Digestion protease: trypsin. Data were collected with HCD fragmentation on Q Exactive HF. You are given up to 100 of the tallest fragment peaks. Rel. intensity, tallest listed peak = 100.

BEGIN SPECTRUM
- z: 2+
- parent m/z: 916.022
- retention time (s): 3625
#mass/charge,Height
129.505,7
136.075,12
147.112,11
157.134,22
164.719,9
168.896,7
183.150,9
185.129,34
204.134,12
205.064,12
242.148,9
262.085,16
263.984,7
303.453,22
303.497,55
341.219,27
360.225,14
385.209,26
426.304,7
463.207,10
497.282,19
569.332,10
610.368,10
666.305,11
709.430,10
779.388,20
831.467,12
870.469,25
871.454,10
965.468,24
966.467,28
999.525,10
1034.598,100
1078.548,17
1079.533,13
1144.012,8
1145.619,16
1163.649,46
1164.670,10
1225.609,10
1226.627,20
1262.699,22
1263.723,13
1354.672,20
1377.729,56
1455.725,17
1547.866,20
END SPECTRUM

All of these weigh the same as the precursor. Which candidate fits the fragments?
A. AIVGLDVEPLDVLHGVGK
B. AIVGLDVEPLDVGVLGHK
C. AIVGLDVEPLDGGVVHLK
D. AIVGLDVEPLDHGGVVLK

(A)

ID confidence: 0.99
Ions assigned:
y1	147.112
a2	157.134
b2	185.129
y2	204.134
b4	341.219
y4	360.225
internal VGLD	385.209
y5	497.282
b6	569.332
y6	610.368
y7	709.430
y10	1034.598
y11-H2O	1145.619
y11	1163.649
y12	1262.699
y13	1377.729
y15	1547.866